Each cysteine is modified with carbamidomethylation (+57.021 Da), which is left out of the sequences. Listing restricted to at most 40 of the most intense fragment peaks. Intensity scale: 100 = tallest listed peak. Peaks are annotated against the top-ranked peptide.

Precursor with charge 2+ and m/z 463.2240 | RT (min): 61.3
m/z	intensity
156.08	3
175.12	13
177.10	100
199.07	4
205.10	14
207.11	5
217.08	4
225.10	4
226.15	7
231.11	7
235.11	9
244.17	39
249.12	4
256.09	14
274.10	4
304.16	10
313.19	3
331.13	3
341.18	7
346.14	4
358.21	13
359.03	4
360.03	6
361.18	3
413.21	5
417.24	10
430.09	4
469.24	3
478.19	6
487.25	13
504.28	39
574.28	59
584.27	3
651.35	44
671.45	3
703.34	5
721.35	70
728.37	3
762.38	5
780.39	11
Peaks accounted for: 244.17 = y2 +PK, 358.21 = y3 +N, 487.25 = y4 +E, 574.28 = y5 +S, 721.35 = y6 +F, 361.18 = y6²⁺, 205.10 = b2 +GF, 226.15 = y2-H2O, 341.18 = y3-NH3, 469.24 = y4-H2O, 703.34 = y6-H2O, 177.10 = a2, 199.07 = SE-H2O internal, 207.11 = FS-CO internal, 217.08 = SE internal, 235.11 = FS internal, 331.13 = SEN internal, 478.19 = FSEN internal
Best match: GFFSENPK
Estimated probability: 0.99
Modified residues: none
Chemical formula: C43H60N10O13
Bond coverage: 5 of 7
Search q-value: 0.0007
Protein: Probable inorganic carbon transporter subunit DabA (dabA, O67026)
Protein positions: 130-137
Organism: Aquifex aeolicus
Neutral mass: 924.433 Da
Probable second peptide in the scan: GSEFSLER, 2+, precursor 462.72. Ions: 175.12 = y1, 274.10 = b3, 304.16 = y2, 417.24 = y3, 504.28 = y4, 651.35 = y5, 780.39 = y6

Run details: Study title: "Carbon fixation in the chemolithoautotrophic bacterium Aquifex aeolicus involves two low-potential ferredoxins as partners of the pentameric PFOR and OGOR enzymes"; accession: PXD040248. The material is from Aquifex aeolicus. Conditions of this sample: strain: VF5; material: cells; medium: SME mineral medium with thiosulfate under H2/CO2; time: late exponential phase; extract: total protein extract (5% SDS), S-Trap digestion. Digestion: trypsin. Spectra from Q Exactive, fragmentation method HCD.